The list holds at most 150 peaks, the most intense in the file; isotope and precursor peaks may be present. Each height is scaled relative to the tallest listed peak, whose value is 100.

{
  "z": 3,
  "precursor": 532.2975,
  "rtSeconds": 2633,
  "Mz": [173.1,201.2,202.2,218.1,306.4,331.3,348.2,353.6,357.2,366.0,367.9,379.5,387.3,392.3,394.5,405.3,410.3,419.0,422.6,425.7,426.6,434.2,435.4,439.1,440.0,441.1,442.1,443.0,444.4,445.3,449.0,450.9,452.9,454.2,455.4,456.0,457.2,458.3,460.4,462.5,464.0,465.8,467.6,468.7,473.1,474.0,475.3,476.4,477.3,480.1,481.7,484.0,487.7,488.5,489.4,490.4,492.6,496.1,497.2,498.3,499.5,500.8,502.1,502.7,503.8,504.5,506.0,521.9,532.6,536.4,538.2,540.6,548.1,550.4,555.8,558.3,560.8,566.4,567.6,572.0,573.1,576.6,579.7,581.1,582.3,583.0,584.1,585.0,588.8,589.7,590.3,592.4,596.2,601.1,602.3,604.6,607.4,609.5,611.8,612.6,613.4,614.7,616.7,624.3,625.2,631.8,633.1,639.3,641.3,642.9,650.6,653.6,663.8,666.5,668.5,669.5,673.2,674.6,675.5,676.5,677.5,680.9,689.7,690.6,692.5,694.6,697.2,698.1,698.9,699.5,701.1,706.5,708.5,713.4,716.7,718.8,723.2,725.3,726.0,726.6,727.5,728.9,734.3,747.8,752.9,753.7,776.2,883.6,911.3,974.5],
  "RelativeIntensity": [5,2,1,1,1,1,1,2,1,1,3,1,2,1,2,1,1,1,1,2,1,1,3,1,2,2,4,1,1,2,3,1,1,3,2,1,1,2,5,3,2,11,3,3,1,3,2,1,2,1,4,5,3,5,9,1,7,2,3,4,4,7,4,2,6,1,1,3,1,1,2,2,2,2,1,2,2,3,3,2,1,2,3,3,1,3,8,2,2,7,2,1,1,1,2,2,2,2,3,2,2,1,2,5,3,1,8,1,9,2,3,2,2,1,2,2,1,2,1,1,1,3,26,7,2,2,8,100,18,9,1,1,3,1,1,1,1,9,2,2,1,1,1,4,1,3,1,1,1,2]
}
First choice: TVNNHFRNPALLAK, probability 99%
Elemental formula: C71H115N23O19
Monoisotopic mass: 1593.8740 Da
Precursor mass error: -2.1 ppm
Intensity explained: 33%
Bonds covered: 6 of 13
Measured neutral mass: 1593.871 Da
Residues the ladder does not order: T1-V2, N4-H5, F6-L11
Fragment assignments: [(173.1, "a2"), (465.8, "y12 3+"), (566.4, "b5"), (633.1, "b11 2+"), (641.3, "y11 2+"), (689.7, "b12 2+"), (698.1, "y12 2+"), (725.3, "b13 2+")]

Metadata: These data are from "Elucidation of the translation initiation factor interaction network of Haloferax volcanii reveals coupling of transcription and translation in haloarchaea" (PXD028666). Source species: Haloferax volcanii. Conditions of this sample: material: cytoplasmic extract, nickel affinity eluate; extract: His6-tag co-affinity isolation, tryptic digest. Peptides were produced with trypsin as the protease. MS2 spectra: CID, acquired on LTQ Orbitrap Velos. Fragments were measured at unit resolution, so match them within 0.5 m/z.